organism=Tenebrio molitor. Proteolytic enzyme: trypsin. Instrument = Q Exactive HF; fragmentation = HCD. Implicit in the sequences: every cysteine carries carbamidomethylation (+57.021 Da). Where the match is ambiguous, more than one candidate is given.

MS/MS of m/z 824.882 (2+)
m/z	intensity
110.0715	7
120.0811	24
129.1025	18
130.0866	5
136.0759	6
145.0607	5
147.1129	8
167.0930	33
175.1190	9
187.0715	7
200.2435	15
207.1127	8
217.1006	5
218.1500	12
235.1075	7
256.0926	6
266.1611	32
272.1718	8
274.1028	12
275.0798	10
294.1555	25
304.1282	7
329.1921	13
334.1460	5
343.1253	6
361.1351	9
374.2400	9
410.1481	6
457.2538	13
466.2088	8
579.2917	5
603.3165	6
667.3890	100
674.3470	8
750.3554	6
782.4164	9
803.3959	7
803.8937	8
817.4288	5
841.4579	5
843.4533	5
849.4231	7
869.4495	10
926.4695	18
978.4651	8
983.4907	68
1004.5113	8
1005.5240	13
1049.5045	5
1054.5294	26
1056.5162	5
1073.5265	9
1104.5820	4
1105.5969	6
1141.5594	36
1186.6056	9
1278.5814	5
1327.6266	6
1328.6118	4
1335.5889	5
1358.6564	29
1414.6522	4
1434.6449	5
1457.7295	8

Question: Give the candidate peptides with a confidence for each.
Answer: FSSGESAGGSDPLGAGPR - confident

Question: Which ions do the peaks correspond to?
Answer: 120.0811 is immonium F, 145.0607 is SG internal, 175.1190 is y1, 187.0715 is GE internal, 207.1127 is a2, 235.1075 is b2, 256.0926 is SGE-H2O internal, 272.1718 is y2, 274.1028 is SGE internal, 304.1282 is b3-H2O, 329.1921 is y3, 361.1351 is SSGE internal, 457.2538 is y5, 667.3890 is y7, 782.4164 is y8, 869.4495 is y9, 926.4695 is y10, 983.4907 is y11, 1054.5294 is y12, 1141.5594 is y13, 1327.6266 is y15, 1414.6522 is y16

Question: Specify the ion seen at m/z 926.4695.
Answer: Ion y10 is the peak at m/z 926.4695: the last 10 residues (GSDPLGAGPR), charge 1+.